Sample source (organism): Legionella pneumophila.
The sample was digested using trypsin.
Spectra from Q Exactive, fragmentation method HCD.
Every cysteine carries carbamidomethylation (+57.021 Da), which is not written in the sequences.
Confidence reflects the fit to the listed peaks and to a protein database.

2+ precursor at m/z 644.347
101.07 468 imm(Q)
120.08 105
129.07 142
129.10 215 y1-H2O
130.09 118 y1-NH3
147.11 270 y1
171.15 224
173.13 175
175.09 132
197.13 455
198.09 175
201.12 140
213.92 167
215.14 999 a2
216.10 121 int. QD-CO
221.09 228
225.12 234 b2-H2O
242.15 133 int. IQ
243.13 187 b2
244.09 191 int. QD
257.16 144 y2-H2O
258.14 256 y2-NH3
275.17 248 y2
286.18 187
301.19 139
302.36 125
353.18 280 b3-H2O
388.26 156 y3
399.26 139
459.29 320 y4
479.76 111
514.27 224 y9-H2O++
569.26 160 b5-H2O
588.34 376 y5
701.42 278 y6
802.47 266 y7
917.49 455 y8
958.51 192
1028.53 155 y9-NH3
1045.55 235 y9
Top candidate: EIQDTLEAIQK (secure, 99%)
Molecular formula: C55H94N14O21
Matched intensity: 70%
Backbone bonds with an ion: 9 of 10
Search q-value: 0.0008